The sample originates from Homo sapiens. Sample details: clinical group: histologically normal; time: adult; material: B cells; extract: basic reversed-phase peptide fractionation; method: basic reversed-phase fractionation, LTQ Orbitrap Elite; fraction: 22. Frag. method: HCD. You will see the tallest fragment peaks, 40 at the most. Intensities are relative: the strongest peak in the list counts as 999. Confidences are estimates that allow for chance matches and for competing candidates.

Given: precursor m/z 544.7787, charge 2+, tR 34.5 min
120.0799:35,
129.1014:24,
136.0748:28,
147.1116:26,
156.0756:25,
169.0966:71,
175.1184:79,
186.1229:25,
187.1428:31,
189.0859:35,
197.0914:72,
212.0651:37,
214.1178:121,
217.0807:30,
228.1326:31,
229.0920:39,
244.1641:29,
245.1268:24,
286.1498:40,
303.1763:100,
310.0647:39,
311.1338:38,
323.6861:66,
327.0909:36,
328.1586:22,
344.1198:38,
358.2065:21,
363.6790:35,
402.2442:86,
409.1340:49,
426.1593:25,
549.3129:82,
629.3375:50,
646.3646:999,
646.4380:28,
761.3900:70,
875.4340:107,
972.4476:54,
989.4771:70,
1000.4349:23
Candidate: VNNDPFVQR
Confidence: 99%
Elemental formula: C47H73N15O15
Precursor mass error: +1.6 ppm
Explained intensity: 80%
From protein: CCR4-NOT transcription complex subunit 1 (CNOT1, A5YKK6)
Species: Homo sapiens
Order not fixed by the main ion series: none
Fragment annotation: 120.0799 is imm(F) | 175.1184 is y1 | 186.1229 is a2 | 197.0914 is b2-NH3 | 214.1178 is b2 | 228.1326 is int VQ | 229.0920 is int NN | 245.1268 is int PF | 286.1498 is y2-NH3 | 303.1763 is y2 | 311.1338 is b3-NH3 | 323.6861 is y5 2+ | 328.1586 is b3 | 344.1198 is int NND | 402.2442 is y3 | 426.1593 is b4-NH3 | 549.3129 is y4 | 629.3375 is y5-NH3 | 646.3646 is y5 | 761.3900 is y6 | 875.4340 is y7 | 972.4476 is y8-NH3 | 989.4771 is y8